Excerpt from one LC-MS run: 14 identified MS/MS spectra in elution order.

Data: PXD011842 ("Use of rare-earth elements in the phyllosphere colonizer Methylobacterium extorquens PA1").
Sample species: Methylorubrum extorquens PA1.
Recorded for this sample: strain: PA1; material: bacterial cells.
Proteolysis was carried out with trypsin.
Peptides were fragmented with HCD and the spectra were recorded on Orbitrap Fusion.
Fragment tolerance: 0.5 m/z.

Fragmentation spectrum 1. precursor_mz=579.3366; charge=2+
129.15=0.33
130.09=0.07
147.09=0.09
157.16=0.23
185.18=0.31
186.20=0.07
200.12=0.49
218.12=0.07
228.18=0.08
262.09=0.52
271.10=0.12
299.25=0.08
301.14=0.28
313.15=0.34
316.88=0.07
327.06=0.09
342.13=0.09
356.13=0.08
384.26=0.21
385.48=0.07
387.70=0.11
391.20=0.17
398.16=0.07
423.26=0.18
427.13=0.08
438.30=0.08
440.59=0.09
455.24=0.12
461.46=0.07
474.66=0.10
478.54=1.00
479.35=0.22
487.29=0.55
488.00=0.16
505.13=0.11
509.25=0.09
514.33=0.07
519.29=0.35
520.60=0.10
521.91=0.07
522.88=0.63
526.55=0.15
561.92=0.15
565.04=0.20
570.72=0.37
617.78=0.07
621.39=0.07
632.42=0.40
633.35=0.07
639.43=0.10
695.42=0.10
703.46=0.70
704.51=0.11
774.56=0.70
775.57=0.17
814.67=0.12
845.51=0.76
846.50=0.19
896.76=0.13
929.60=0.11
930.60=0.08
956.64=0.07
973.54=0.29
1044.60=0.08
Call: LAQAAALKESR (firm)
Mods: none | Residues whose order the peaks leave open: S10-R11
Matched peaks: 845.51 -> y8 | 703.46 -> y6 | 774.56 -> y7 | 522.88 -> y10^2 | 487.29 -> y9^2 | 262.09 -> y2 | 632.42 -> y5 | 570.72 -> precursor-H2O^2 | 519.29 -> y4 | 313.15 -> b3 | 185.18 -> b2 | 973.54 -> y9 | 157.16 -> a2 or y1-H2O | 384.26 -> b4 | 846.50 -> y8 M+1 | 423.26 -> y8^2 | 775.57 -> y7 M+1 | 391.20 -> y3 | 455.24 -> b5 | 704.51 -> y6 M+1 | 387.70 -> y7^2 | 639.43 -> b7 | 509.25 -> b6-NH3 | 1044.60 -> y10 | 438.30 -> b5-NH3 | 356.13 -> a4 | 316.88 -> y5^2 | 633.35 -> y5 M+1 | 621.39 -> b7-H2O | 956.64 -> y9-NH3

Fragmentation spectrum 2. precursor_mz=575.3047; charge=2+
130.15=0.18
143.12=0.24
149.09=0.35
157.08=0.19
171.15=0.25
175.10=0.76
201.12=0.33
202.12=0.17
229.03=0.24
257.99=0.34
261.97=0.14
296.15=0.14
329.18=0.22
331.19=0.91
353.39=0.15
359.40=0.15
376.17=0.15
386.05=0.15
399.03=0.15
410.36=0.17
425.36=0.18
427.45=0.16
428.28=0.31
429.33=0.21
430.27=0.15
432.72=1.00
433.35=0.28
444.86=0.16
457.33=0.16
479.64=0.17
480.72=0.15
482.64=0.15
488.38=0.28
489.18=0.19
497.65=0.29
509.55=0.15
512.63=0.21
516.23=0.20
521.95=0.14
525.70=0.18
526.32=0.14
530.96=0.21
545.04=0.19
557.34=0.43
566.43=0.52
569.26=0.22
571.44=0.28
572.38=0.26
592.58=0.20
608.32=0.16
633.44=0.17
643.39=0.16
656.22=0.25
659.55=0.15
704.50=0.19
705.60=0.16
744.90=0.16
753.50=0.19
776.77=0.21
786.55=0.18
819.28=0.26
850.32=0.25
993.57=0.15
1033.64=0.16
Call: VGEAAIYDRR (firm)
Mods: none | Residues whose order the peaks leave open: V1-G2, I6-D8
Matched peaks: 432.72 -> y7^2 | 331.19 -> y2 | 175.10 -> y1 | 566.43 -> precursor-H2O^2 | 257.99 -> a3 | 428.28 -> b5 | 819.28 -> b8 | 329.18 -> a4 | 157.08 -> b2 | 704.50 -> b7 or y5-H2O | 993.57 -> y8

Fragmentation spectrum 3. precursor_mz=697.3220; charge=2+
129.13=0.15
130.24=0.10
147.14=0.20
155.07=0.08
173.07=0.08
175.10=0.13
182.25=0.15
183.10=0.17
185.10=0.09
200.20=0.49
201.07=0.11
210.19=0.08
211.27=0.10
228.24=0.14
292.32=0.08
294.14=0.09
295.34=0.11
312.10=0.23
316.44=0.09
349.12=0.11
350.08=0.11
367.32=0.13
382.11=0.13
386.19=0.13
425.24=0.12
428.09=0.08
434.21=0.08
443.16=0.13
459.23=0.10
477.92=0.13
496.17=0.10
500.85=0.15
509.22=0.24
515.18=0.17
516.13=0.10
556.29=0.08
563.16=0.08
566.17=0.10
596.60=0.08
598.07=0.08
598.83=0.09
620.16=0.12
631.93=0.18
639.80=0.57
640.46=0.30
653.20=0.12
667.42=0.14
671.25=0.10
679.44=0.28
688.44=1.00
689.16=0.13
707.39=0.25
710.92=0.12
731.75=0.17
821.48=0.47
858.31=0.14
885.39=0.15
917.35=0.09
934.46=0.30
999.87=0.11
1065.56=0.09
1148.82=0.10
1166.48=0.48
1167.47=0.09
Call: QVTMLNSGESGDR (firm)
Mods: none | Residues whose order the peaks leave open: Q1-V2, S7-E9, S10-D12
Matched peaks: 688.44 -> precursor-H2O^2 | 200.20 -> a2 | 1166.48 -> y11 | 821.48 -> y8 | 934.46 -> y9 | 707.39 -> y7 | 228.24 -> b2 | 175.10 -> y1 | 211.27 -> b2-NH3 | 1065.56 -> y10 | 1167.47 -> y11 M+1 | 556.29 -> b5-NH3 | 434.21 -> y4 | 210.19 -> b2-H2O

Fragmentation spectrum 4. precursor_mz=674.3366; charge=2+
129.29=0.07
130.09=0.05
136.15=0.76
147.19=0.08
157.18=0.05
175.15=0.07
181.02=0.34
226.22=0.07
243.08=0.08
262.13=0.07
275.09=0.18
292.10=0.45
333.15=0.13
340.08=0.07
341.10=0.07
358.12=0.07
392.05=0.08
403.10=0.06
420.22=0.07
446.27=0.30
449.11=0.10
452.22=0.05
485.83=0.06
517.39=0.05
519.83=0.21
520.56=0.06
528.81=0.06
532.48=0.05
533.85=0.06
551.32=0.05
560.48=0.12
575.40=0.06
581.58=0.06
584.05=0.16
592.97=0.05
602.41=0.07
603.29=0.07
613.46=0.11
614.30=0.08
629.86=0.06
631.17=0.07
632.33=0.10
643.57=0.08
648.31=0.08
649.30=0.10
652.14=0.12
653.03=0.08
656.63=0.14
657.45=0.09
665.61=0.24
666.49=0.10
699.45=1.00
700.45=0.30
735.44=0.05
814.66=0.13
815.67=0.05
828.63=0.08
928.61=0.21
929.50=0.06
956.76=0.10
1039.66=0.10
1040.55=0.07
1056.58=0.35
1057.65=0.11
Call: YQQNDPGVLASR (firm)
Mods: none | Residues whose order the peaks leave open: G7-V8
Matched peaks: 699.45 -> y7 | 292.10 -> b2 | 1056.58 -> y10 | 446.27 -> y4 | 700.45 -> y7 M+1 | 665.61 -> precursor-H2O^2 | 928.61 -> y9 | 519.83 -> y10-H2O^2 | 275.09 -> b2-NH3 | 584.05 -> y11-H2O^2 | 333.15 -> y3 | 814.66 -> y8 | 1057.65 -> y10 M+1 | 632.33 -> b5-NH3 | 649.30 -> b5 | 602.41 -> y6 | 262.13 -> y2 | 420.22 -> b3 | 175.15 -> y1 | 528.81 -> y10^2 | 929.50 -> y9 M+1 | 403.10 -> b3-NH3 | 592.97 -> y11^2 | 157.18 -> y1-H2O | 815.67 -> y8 M+1

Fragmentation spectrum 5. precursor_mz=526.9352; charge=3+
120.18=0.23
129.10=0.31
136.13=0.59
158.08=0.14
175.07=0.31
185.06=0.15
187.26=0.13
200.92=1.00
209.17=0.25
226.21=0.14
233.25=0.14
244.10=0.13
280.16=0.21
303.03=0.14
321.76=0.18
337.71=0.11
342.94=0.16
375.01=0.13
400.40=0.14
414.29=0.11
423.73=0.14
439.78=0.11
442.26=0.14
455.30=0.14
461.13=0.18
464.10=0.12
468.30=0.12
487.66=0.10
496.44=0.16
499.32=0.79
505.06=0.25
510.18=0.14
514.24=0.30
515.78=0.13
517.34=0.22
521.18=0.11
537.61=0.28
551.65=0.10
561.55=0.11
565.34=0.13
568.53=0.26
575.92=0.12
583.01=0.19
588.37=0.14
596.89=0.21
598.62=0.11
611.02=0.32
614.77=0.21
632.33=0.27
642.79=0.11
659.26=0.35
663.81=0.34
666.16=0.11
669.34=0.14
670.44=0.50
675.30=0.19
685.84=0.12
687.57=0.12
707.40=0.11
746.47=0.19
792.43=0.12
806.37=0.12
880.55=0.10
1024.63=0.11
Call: AHAAGFDYSAALKEK (firm)
Mods: none | Residues whose order the peaks leave open: A1-H2, G5-F6, L12-K15
Matched peaks: 499.32 -> y4-H2O | 136.13 -> imm(Y) | 670.44 -> b7 | 659.26 -> y6 | 129.10 -> y1-H2O | 209.17 -> b2 | 120.18 -> imm(F) | 517.34 -> y4 | 280.16 -> b3 | 614.77 -> y11^2 | 746.47 -> y7 | 496.44 -> b10^2 | 455.30 -> y8^2 | 588.37 -> y5 | 685.84 -> y13^2 | 1024.63 -> y9 | 521.18 -> precursor-H2O^3

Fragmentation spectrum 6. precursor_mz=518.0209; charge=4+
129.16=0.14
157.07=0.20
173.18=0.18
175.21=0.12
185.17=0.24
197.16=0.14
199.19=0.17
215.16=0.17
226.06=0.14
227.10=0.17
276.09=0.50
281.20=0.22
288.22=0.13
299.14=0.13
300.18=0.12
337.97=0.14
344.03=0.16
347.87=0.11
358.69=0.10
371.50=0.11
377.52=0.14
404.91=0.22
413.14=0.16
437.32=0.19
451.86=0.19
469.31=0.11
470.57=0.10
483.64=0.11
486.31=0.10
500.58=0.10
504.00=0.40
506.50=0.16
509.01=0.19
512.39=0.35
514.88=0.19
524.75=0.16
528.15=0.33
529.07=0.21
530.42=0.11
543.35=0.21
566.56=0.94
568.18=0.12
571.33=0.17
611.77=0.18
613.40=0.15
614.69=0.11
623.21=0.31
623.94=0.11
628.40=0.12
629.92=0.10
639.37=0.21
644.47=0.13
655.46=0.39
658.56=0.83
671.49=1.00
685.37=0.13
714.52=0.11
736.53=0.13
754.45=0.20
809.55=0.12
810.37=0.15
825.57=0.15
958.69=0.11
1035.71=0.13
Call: ERLEPEALNDTDRLELR (firm)
Mods: none | Residues whose order the peaks leave open: E1-E4, P5-E6, N9-D10, T11-R13, L14-E15
Matched peaks: 566.56 -> y9^2 | 658.56 -> y11^2 | 528.15 -> b4 | 623.21 -> y10^2 | 754.45 -> b6 | 157.07 -> y1-H2O | 514.88 -> y13^3 | 451.86 -> y7^2 | 825.57 -> b7 | 288.22 -> y2 | 175.21 -> y1 | 530.42 -> y4

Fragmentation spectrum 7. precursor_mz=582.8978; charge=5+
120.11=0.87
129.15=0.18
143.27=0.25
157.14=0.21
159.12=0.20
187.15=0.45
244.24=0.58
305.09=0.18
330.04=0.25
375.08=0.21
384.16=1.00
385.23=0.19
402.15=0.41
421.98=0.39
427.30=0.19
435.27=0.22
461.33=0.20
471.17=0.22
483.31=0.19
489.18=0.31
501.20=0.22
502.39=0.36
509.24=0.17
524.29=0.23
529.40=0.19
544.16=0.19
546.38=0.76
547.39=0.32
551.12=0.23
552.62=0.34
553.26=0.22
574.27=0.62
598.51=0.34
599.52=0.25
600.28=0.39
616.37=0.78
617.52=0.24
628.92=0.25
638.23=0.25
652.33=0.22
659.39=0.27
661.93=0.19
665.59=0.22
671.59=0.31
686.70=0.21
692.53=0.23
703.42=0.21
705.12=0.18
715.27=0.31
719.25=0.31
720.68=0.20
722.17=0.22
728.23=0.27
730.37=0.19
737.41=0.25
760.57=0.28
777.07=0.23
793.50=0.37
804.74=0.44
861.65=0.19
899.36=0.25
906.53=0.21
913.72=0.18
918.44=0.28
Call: ALLHASEAFEEANKHFSELGIDVGTPK (good)
Mods: none | Residues whose order the peaks leave open: A1-H4, A5-A8, F9-N13, K14-E18, L19-I21, G24-T25, P26-K27
Matched peaks: 120.11 -> imm(F) | 616.37 -> y6 | 244.24 -> y2 | 402.15 -> y4 | 793.50 -> b8 | 671.59 -> b18^3 | 617.52 -> y6 M+1 | 692.53 -> b13^2 | 435.27 -> b4 | 501.20 -> y5 | 157.14 -> a2 | 483.31 -> y5-H2O | 129.15 -> y1-H2O

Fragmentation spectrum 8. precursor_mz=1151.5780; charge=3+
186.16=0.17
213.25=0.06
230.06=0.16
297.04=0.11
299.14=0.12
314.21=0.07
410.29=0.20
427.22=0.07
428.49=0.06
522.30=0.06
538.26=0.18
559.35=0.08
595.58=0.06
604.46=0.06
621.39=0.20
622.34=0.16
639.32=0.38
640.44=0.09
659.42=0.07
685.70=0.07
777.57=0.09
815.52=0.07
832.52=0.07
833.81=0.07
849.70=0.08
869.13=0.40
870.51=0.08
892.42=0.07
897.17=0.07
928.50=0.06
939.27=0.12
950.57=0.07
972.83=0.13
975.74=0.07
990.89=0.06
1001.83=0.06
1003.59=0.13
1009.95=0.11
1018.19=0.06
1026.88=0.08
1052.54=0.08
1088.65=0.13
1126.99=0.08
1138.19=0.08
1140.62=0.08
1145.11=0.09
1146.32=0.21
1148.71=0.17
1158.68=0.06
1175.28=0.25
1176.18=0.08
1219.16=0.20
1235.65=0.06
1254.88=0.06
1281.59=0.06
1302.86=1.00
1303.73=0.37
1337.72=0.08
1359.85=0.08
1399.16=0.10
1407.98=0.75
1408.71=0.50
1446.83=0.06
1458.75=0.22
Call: (-17.03)-QLGQQTPLPASPEAAQLDRVPNPHADTDYLAR (good)
Mods: cyclisation to pyroglutamate on the N-terminus | Residues whose order the peaks leave open: Q1-Q4, P7-L8, P9-S11, P12-A15, Q16-L17, D18-N22, P23-A25, D26-T27, Y29-R32
Matched peaks: 1302.86 -> y24^2 | 1407.98 -> y26^2 | 1408.71 -> b27^2 | 869.13 -> y24^3 | 639.32 -> b6 | 1175.28 -> y21^2 | 410.29 -> b4 | 621.39 -> b6-H2O | 538.26 -> b5 | 972.83 -> y27^3 | 640.44 -> b6 M+1 | 849.70 -> b8 | 870.51 -> y15^2 | 1140.62 -> y10-H2O | 832.52 -> b8-NH3 | 427.22 -> y7^2 | 522.30 -> y4 | 1158.68 -> y10 | 990.89 -> y17^2 | 928.50 -> b9-H2O

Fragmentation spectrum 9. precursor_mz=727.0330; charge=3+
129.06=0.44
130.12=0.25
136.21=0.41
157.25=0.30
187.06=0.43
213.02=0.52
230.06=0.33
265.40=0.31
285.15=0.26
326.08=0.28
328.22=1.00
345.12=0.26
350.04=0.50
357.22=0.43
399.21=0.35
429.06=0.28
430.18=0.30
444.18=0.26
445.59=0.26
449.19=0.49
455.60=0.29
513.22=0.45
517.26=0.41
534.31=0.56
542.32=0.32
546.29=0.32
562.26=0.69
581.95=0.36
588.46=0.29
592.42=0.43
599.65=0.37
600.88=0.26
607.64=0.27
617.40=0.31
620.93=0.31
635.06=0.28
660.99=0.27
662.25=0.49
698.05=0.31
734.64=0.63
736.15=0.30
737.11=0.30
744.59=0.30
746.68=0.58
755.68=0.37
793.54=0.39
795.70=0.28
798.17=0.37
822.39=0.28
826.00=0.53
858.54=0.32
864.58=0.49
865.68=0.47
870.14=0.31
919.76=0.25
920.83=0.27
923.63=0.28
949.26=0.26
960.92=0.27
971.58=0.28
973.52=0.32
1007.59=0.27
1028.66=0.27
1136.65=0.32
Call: KGLATLC(+57.02)IGGGMGVAMC(+57.02)VERV (good)
Mods: carbamidomethylation on C7 and carbamidomethylation on C17 | Residues whose order the peaks leave open: K1-C7, I8-G10, M12-V14, M16-V21
Matched peaks: 864.58 -> y7 | 662.25 -> y13^2 or y5 | 793.54 -> y6 | 744.59 -> b7 | 971.58 -> b10 | 1028.66 -> b11

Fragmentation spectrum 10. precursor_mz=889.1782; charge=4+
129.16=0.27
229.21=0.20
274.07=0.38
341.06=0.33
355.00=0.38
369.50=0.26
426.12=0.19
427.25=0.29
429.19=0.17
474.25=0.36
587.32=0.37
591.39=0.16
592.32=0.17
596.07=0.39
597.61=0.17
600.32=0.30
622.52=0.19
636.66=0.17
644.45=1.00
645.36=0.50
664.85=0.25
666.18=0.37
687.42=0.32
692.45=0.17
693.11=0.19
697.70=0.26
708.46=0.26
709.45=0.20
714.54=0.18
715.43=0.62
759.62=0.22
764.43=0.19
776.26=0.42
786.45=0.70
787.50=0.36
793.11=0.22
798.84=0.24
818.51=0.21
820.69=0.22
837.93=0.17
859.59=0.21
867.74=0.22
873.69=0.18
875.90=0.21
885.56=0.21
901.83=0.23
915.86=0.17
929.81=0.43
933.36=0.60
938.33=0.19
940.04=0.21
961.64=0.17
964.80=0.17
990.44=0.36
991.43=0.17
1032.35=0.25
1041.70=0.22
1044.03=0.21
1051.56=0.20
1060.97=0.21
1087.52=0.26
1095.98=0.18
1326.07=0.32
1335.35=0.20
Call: MDESQTPDQISDQTLDAKPPVGEADVAAGLAEVR (good)
Mods: none | Residues whose order the peaks leave open: M1-Q9, I10-L15, K18-D25, A31-E32, V33-R34
Matched peaks: 644.45 -> y6 | 786.45 -> y8 | 715.43 -> y7 | 933.36 -> y19^2 | 645.36 -> y6 M+1 | 274.07 -> y2 | 587.32 -> y5 | 474.25 -> y4 | 787.50 -> y8 M+1 | 1326.07 -> y26^2 or b25-H2O^2 | 1032.35 -> b9 | 885.56 -> y9 | 875.90 -> y18^2 | 1335.35 -> b25^2 | 938.33 -> b17^2 | 622.52 -> y19^3

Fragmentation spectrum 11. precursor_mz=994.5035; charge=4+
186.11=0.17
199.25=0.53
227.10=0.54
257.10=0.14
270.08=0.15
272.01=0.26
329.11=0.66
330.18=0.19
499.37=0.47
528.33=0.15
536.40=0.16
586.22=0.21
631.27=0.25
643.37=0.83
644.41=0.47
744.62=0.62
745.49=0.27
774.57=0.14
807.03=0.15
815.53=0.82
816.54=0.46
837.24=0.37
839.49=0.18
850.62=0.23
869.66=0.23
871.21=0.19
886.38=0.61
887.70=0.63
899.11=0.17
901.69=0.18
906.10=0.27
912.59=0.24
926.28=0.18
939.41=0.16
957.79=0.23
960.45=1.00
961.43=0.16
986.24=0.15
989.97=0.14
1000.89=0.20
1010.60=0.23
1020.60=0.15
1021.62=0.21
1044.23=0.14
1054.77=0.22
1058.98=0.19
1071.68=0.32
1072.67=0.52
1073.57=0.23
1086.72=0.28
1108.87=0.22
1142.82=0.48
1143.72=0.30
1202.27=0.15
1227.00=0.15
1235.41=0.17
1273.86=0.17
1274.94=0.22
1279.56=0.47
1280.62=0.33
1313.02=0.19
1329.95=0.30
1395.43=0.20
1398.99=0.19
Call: ILFEGAQGALLDVDHGTYPFVTSSNTVAGQAATGSGLGPR (good)
Mods: none | Residues whose order the peaks leave open: F3-A6, Q7-A9, L10-V27, G29-Q30, G36-L37, G38-R40
Matched peaks: 643.37 -> y7 | 815.53 -> y9 | 329.11 -> y3 | 887.70 -> b9 | 744.62 -> y8 | 886.38 -> y10 | 227.10 -> b2 | 199.25 -> a2 | 1142.82 -> y13 | 499.37 -> y5 | 1071.68 -> y12 | 1143.72 -> y13 M+1 | 745.49 -> y8 M+1 | 631.27 -> b6 | 586.22 -> y6 | 536.40 -> y12^2

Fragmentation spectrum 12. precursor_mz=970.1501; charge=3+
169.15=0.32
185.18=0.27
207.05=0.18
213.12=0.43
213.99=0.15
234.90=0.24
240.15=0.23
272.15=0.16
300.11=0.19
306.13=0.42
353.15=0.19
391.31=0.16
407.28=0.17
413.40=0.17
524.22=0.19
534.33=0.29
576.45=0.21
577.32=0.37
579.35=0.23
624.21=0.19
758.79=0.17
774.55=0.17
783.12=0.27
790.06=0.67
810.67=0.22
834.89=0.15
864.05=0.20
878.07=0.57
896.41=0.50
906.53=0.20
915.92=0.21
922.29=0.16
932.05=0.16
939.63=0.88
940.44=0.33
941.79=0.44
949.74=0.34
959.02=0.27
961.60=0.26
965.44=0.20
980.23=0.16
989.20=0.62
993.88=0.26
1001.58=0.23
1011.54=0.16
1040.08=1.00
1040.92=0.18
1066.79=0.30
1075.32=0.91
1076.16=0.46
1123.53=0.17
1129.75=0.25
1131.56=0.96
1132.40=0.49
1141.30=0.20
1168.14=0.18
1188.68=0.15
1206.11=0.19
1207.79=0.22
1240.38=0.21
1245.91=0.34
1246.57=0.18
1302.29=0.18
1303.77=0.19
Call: YAAIDLLATVSPDGGTDRDTLADAVMTR (good)
Mods: none | Residues whose order the peaks leave open: A8-T9, P12-D13, G14-D23, A24-V25, M26-R28
Matched peaks: 1131.56 -> y22^2 | 1075.32 -> y21^2 | 939.63 -> y18^2 | 790.06 -> y15^2 | 989.20 -> y19^2 | 896.41 -> y17^2 | 306.13 -> b3 | 577.32 -> y5 | 1245.91 -> y24^2 | 534.33 -> b5 | 915.92 -> y27^3 | 207.05 -> a2 | 1302.29 -> y25^2 | 407.28 -> y3

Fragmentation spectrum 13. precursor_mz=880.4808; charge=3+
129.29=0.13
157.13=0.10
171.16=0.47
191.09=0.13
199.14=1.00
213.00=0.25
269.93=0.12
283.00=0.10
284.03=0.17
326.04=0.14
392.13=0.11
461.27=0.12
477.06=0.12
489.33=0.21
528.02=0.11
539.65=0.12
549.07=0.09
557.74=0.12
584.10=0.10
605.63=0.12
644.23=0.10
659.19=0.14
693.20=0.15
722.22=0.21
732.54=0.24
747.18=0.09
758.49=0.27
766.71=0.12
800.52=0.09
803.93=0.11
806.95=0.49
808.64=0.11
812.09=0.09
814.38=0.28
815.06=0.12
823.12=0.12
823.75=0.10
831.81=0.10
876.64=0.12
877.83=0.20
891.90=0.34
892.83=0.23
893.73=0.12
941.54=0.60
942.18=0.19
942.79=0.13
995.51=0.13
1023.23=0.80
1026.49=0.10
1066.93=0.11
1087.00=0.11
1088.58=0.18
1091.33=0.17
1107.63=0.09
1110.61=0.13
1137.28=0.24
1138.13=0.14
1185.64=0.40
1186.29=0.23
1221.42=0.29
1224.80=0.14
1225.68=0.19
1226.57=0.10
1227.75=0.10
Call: VVAPDLYVAVGISGAIQHLAGMKDSK (good)
Mods: none | Residues whose order the peaks leave open: P4-L6, A9-V10, G11-I12, S13-K26
Matched peaks: 199.14 -> b2 | 1023.23 -> y20^2 | 941.54 -> y19^2 | 806.95 -> y16^2 | 171.16 -> a2 | 1185.64 -> y23^2 | 891.90 -> y18^2 | 1221.42 -> y24^2 | 758.49 -> b7 | 1137.28 -> y22^2 or b23-H2O^2 | 722.22 -> y14^2

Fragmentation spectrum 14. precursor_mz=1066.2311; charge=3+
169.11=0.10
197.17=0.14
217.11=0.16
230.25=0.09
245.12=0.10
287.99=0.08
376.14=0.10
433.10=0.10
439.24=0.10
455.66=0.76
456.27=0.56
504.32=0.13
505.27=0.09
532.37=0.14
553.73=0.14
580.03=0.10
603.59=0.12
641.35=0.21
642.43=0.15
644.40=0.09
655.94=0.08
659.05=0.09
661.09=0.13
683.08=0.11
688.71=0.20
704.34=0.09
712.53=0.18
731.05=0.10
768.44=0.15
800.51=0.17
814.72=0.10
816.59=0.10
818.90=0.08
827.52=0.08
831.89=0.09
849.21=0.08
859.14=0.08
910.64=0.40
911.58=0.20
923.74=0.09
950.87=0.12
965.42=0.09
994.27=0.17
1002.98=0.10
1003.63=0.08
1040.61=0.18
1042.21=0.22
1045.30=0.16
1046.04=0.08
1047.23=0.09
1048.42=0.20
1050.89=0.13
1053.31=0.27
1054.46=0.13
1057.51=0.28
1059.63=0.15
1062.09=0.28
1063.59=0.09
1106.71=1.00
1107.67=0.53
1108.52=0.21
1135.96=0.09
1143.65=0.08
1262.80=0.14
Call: LSDQTLVEAADIGFPFMVGVPVPTAPNAIAR (good)
Mods: none | Residues whose order the peaks leave open: L1-D11, I12-V18, P21-V22, P23-T24, P26-R31
Matched peaks: 1106.71 -> y11 | 455.66 -> y9^2 | 1107.67 -> y11 M+1 | 910.64 -> y9 | 641.35 -> y6 | 911.58 -> y9 M+1 | 712.53 -> y7 | 1262.80 -> y13 | 603.59 -> y12^2 | 1046.04 -> b20^2 | 1143.65 -> b11 | 287.99 -> a3